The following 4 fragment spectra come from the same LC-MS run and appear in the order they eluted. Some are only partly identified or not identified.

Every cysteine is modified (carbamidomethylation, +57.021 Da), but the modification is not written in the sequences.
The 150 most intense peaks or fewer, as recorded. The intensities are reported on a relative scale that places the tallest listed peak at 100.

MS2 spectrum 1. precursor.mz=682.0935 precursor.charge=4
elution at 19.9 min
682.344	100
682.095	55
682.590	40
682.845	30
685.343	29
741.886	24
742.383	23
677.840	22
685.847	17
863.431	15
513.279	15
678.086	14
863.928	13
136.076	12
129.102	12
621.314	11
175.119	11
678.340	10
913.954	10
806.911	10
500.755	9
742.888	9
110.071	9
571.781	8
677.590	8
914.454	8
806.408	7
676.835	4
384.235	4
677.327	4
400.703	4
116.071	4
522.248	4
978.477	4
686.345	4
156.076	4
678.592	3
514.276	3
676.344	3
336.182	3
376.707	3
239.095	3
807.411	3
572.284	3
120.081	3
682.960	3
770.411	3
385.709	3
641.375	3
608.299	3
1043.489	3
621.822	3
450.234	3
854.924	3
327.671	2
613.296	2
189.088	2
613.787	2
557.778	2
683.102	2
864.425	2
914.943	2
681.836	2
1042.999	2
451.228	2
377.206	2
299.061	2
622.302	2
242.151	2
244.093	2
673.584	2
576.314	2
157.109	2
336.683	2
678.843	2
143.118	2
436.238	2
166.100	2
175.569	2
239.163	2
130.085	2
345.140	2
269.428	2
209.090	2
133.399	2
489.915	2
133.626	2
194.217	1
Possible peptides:
1. RQVEKEETNEIQVVNEEPQRDR, 0.99
Organism: Homo sapiens | Observed mass: 2724.345 Da
Fragment matches: 175.119 = y1 | 336.182 = y5²⁺ | 400.703 = y6²⁺ | 522.248 = y8²⁺ | 571.781 = y9²⁺ | 621.314 = y10²⁺ | 685.343 = y11²⁺ | 741.886 = y12²⁺ | 806.408 = y13²⁺ | 863.431 = y14²⁺ | 913.954 = y15²⁺ | 978.477 = y16²⁺ | 1042.999 = y17²⁺ | 384.235 = b3 | 513.279 = b4 | 641.375 = b5 | 770.411 = b6 | 385.709 = b6²⁺ | 450.234 = b7²⁺ | 500.755 = b8²⁺ | 557.778 = b9²⁺ | 622.302 = b10²⁺ | 157.109 = y1-H2O | 327.671 = y5-NH3²⁺ | 676.344 = y11-H2O²⁺ | 676.835 = y11-NH3²⁺ | 854.924 = y14-NH3²⁺ | 376.707 = b6-H2O²⁺ | 613.296 = b10-H2O²⁺ | 613.787 = b10-NH3²⁺ | 677.590 = prec-H2O⁴⁺ | 677.840 = prec-NH3⁴⁺ | 682.095 = prec⁴⁺ | 242.151 = IQ internal | 244.093 = NE internal | 345.140 = ETN internal | 336.683 = y5²⁺ iso1 | 377.206 = b6-H2O²⁺ iso1 | 572.284 = y9²⁺ iso1 | 621.822 = y10²⁺ iso1 | 678.086 = prec-NH3⁴⁺ iso1 | 678.340 = prec-NH3⁴⁺ iso2 | 678.592 = prec-NH3⁴⁺ iso3 | 682.344 = prec⁴⁺ iso1 | 682.590 = prec⁴⁺ iso2 | 682.845 = prec⁴⁺ iso3 | 685.847 = y11²⁺ iso1 | 686.345 = y11²⁺ iso2 | 742.383 = y12²⁺ iso1 | 742.888 = y12²⁺ iso2 | 806.911 = y13²⁺ iso1 | 807.411 = y13²⁺ iso2 | 863.928 = y14²⁺ iso1 | 864.425 = y14²⁺ iso2 | 914.454 = y15²⁺ iso1

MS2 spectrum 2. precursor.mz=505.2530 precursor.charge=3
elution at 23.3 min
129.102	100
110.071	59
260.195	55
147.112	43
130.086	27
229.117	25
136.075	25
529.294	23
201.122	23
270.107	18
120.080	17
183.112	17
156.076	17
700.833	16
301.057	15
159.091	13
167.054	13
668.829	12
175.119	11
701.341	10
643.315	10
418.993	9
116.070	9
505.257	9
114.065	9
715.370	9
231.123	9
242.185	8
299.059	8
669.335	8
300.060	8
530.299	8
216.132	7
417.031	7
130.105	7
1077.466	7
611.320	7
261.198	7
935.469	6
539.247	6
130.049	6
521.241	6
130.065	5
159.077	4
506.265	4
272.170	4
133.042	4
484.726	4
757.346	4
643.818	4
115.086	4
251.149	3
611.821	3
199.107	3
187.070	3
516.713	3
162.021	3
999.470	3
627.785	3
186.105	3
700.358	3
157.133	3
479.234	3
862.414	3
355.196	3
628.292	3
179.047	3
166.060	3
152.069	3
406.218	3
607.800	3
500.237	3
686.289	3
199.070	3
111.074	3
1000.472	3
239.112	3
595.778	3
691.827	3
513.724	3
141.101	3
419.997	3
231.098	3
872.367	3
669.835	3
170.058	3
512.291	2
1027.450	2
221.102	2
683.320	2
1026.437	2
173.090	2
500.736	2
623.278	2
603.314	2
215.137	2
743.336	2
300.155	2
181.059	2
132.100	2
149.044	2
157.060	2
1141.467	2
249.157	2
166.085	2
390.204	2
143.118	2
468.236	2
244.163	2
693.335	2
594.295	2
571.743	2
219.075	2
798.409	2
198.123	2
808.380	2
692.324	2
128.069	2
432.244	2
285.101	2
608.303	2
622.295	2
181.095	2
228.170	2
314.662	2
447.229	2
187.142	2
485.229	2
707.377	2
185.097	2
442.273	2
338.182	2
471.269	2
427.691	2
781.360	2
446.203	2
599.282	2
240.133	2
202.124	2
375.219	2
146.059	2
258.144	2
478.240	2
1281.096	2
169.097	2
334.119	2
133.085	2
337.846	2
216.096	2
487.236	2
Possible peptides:
1. LDASKHM[Oxidation]WPGDIK, 0.65
2. IDASKHM[Oxidation]WPGDIK, 0.35
Observed mass: 1512.737 Da
Fragment matches for the leading candidate: 147.112 = y1 | 260.195 = y2 | 375.219 = y3 | 432.244 = y4 | 529.294 = y5 | 715.370 = y6 | 862.414 = y7 | 999.470 = y8 | 500.237 = y8²⁺ | 607.800 = y10²⁺ | 643.315 = y11²⁺ | 700.833 = y12²⁺ | 229.117 = b2 | 300.155 = b3 | 258.144 = b5²⁺ | 627.785 = b11²⁺ | 129.102 = y1-H2O | 130.086 = y1-NH3 | 242.185 = y2-H2O | 798.409 = y7-CH4SO | 935.469 = y8-CH4SO | 468.236 = y8-CH4SO²⁺ | 599.282 = y10-NH3²⁺ | 611.320 = y11-CH4SO²⁺ | 668.829 = y12-CH4SO²⁺ | 691.827 = y12-H2O²⁺ | 781.360 = b7-H2O | 201.122 = a2 | 270.107 = PGD internal | 110.071 = imm H | 159.091 = imm W | 111.074 = imm H iso1 | 202.124 = a2 iso1 | 261.198 = y2 iso1 | 500.736 = y8²⁺ iso1 | 530.299 = y5 iso1 | 608.303 = y10²⁺ iso1 | 611.821 = y11-CH4SO²⁺ iso1 | 628.292 = b11²⁺ iso1 | 643.818 = y11²⁺ iso1 | 669.335 = y12-CH4SO²⁺ iso1 | 669.835 = y12-CH4SO²⁺ iso2 | 692.324 = y12-H2O²⁺ iso1 | 701.341 = y12²⁺ iso1 | 1000.472 = y8 iso1

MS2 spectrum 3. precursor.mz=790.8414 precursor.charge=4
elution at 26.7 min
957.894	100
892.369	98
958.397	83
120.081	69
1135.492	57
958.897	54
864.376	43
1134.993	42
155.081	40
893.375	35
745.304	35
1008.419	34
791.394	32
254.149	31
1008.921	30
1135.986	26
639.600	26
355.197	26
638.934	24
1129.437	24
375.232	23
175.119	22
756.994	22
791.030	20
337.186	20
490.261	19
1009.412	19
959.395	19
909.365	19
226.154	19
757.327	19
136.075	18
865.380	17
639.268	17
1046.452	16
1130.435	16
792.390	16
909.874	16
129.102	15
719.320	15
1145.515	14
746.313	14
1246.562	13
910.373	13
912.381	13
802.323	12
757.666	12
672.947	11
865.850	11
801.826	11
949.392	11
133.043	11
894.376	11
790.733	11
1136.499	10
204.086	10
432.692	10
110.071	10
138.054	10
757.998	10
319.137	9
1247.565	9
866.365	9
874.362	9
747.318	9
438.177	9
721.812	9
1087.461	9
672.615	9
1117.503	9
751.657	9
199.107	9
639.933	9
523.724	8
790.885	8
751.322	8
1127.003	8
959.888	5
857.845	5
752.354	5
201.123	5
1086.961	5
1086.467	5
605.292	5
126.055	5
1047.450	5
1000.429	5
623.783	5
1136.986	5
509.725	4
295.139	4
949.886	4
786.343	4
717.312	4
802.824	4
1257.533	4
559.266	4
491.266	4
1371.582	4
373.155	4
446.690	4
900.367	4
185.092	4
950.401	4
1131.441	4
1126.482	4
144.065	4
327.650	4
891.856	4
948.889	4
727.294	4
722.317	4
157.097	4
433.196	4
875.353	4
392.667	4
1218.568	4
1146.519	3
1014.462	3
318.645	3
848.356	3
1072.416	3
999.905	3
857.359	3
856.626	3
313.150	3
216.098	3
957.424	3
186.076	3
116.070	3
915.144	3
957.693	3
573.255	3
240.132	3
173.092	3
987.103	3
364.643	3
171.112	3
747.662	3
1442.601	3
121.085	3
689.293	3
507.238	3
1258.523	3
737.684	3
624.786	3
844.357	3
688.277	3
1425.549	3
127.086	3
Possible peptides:
1. ERQNCGFPGVTPSQCANKGCCFDDTVR, 0.99
Organism: Homo sapiens | Observed mass: 3159.336 Da
Fragment matches: 175.119 = y1 | 375.232 = y3 | 490.261 = y4 | 605.292 = y5 | 752.354 = y6 | 912.381 = y7 | 1072.416 = y8 | 1129.437 = y9 | 1257.533 = y10 | 1371.582 = y11 | 1442.601 = y12 | 721.812 = y12²⁺ | 801.826 = y13²⁺ | 865.850 = y14²⁺ | 909.365 = y15²⁺ | 957.894 = y16²⁺ | 638.934 = y16³⁺ | 1008.419 = y17²⁺ | 672.615 = y17³⁺ | 1086.467 = y19²⁺ | 1134.993 = y20²⁺ | 756.994 = y20³⁺ | 688.277 = b5 | 745.304 = b6 | 373.155 = b6²⁺ | 892.369 = b7 | 446.690 = b7²⁺ | 1046.452 = b9 | 523.724 = b9²⁺ | 1145.515 = b10 | 573.255 = b10²⁺ | 1246.562 = b11 | 623.783 = b11²⁺ | 900.367 = y15-H2O²⁺ | 948.889 = y16-H2O²⁺ | 949.392 = y16-NH3²⁺ | 999.905 = y17-NH3²⁺ | 1126.482 = y20-NH3²⁺ | 727.294 = b6-H2O | 364.643 = b6-NH3²⁺ | 874.362 = b7-H2O | 875.353 = b7-NH3 | 438.177 = b7-NH3²⁺ | 717.312 = a6 | 864.376 = a7 | 1218.568 = a11 | 786.343 = prec-H2O⁴⁺ | 127.086 = PG-CO internal | 129.102 = GV-CO internal | 155.081 = PG internal | 157.097 = GV internal | 171.112 = TP-CO internal | 185.092 = PS internal | 199.107 = TP internal | 201.123 = VT internal | 216.098 = SQ internal | 254.149 = PGV internal | 295.139 = PSQ-H2O internal | 313.150 = PSQ internal | 355.197 = PGVT internal | 120.081 = imm F | 133.043 = imm C(cam) | 121.085 = imm F iso1 | 491.266 = y4 iso1 | 639.268 = y16³⁺ iso1 | 639.600 = y16³⁺ iso2 | 639.933 = y16³⁺ iso3 | 672.947 = y17³⁺ iso1 | 722.317 = y12²⁺ iso1 | 746.313 = b6 iso1 | 747.318 = b6 iso2 | 757.327 = y20³⁺ iso1 | 757.666 = y20³⁺ iso2 | 757.998 = y20³⁺ iso3 | 802.323 = y13²⁺ iso1 | 802.824 = y13²⁺ iso2 | 865.380 = a7 iso1 | 893.375 = b7 iso1 | 894.376 = b7 iso2 | 909.874 = y15²⁺ iso1 | 910.373 = y15²⁺ iso2 | 949.886 = y16-NH3²⁺ iso1 | 958.397 = y16²⁺ iso1 | 958.897 = y16²⁺ iso2 | 959.395 = y16²⁺ iso3 | 1008.921 = y17²⁺ iso1 | 1047.450 = b9 iso1 | 1086.961 = y19²⁺ iso1 | 1087.461 = y19²⁺ iso2 | 1130.435 = y9 iso1 | 1131.441 = y9 iso2 | 1135.492 = y20²⁺ iso1 | 1135.986 = y20²⁺ iso2 | 1146.519 = b10 iso1 | 1247.565 = b11 iso1

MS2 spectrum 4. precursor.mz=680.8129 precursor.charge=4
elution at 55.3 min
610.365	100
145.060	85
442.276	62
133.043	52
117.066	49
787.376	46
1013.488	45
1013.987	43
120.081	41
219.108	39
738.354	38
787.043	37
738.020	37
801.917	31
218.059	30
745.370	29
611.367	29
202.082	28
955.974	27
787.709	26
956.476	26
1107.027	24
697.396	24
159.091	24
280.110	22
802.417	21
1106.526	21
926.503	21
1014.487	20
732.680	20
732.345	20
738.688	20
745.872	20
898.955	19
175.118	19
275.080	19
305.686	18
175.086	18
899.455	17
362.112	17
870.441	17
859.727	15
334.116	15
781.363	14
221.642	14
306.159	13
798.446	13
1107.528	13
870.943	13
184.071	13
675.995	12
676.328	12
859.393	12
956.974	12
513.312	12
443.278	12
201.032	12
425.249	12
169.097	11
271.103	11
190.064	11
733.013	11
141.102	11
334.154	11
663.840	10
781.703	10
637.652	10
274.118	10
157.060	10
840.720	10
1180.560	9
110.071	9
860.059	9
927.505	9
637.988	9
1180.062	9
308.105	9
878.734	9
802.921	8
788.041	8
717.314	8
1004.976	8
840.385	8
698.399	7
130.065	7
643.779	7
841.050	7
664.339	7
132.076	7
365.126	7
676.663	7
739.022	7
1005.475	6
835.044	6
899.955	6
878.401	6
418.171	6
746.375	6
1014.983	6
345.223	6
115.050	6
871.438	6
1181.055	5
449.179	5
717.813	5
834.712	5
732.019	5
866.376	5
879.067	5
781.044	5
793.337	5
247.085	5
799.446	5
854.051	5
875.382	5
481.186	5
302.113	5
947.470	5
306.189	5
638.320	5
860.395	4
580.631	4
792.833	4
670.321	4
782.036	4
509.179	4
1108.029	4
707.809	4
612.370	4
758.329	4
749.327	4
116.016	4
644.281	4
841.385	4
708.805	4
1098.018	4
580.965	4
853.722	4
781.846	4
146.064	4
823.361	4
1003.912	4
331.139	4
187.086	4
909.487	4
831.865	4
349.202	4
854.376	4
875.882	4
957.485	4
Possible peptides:
1. SGGCFWDNGHLYREDQTSPAPGLR, 0.99
Organism: Homo sapiens | Observed mass: 2719.222 Da
Fragment matches: 175.118 = y1 | 345.223 = y3 | 442.276 = y4 | 221.642 = y4²⁺ | 513.312 = y5 | 610.365 = y6 | 305.686 = y6²⁺ | 697.396 = y7 | 349.202 = y7²⁺ | 798.446 = y8 | 926.503 = y9 | 663.840 = y12²⁺ | 745.370 = y13²⁺ | 801.917 = y14²⁺ | 870.441 = y15²⁺ | 580.631 = y15³⁺ | 898.955 = y16²⁺ | 955.974 = y17²⁺ | 637.652 = y17³⁺ | 1013.488 = y18²⁺ | 675.995 = y18³⁺ | 1106.526 = y19²⁺ | 738.020 = y19³⁺ | 1180.062 = y20²⁺ | 787.043 = y20³⁺ | 840.385 = y21³⁺ | 859.393 = y22³⁺ | 878.401 = y23³⁺ | 145.060 = b2 | 202.082 = b3 | 362.112 = b4 | 509.179 = b5 | 425.249 = y4-NH3 | 1004.976 = y18-NH3²⁺ | 1098.018 = y19-NH3²⁺ | 184.071 = b3-H2O | 117.066 = a2 | 334.116 = a4 | 481.186 = a5 | 115.050 = GG internal | 141.102 = PA-CO internal | 169.097 = PA internal | 190.064 = GC-CO internal | 218.059 = GC internal | 274.118 = WD-CO internal | 275.080 = GGC internal | 280.110 = CF-CO internal | 302.113 = WD internal | 306.159 = FW-CO internal | 308.105 = CF internal | 334.154 = FW internal | 365.126 = GCF internal | 449.179 = FWD internal | 110.071 = imm H | 120.081 = imm F | 133.043 = imm C(cam) | 159.091 = imm W | 146.064 = b2 iso1 | 306.189 = y6²⁺ iso1 | 443.278 = y4 iso1 | 580.965 = y15³⁺ iso1 | 611.367 = y6 iso1 | 612.370 = y6 iso2 | 637.988 = y17³⁺ iso1 | 638.320 = y17³⁺ iso2 | 664.339 = y12²⁺ iso1 | 676.328 = y18³⁺ iso1 | 676.663 = y18³⁺ iso2 | 698.399 = y7 iso1 | 738.354 = y19³⁺ iso1 | 738.688 = y19³⁺ iso2 | 739.022 = y19³⁺ iso3 | 745.872 = y13²⁺ iso1 | 746.375 = y13²⁺ iso2 | 787.376 = y20³⁺ iso1 | 787.709 = y20³⁺ iso2 | 788.041 = y20³⁺ iso3 | 799.446 = y8 iso1 | 802.417 = y14²⁺ iso1 | 802.921 = y14²⁺ iso2 | 840.720 = y21³⁺ iso1 | 841.050 = y21³⁺ iso2 | 841.385 = y21³⁺ iso3 | 859.727 = y22³⁺ iso1 | 860.059 = y22³⁺ iso2 | 860.395 = y22³⁺ iso3 | 870.943 = y15²⁺ iso1 | 871.438 = y15²⁺ iso2 | 878.734 = y23³⁺ iso1 | 879.067 = y23³⁺ iso2 | 899.455 = y16²⁺ iso1 | 899.955 = y16²⁺ iso2 | 927.505 = y9 iso1 | 956.476 = y17²⁺ iso1 | 956.974 = y17²⁺ iso2 | 1005.475 = y18-NH3²⁺ iso1 | 1013.987 = y18²⁺ iso1 | 1014.487 = y18²⁺ iso2 | 1014.983 = y18²⁺ iso3 | 1107.027 = y19²⁺ iso1 | 1107.528 = y19²⁺ iso2 | 1108.029 = y19²⁺ iso3 | 1180.560 = y20²⁺ iso1 | 1181.055 = y20²⁺ iso2

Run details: The sample material stems from Homo sapiens. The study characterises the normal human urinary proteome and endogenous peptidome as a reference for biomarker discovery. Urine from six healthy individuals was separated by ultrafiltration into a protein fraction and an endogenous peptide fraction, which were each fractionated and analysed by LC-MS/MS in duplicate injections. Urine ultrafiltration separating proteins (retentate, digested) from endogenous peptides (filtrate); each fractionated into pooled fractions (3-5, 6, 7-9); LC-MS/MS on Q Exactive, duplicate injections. The sample: material: urine; clinical group: healthy; extract: protein fraction (ultrafiltration retentate, digested); fraction: fraction 7-9; method: LC-MS/MS, Q Exactive. The fragments were produced by HCD.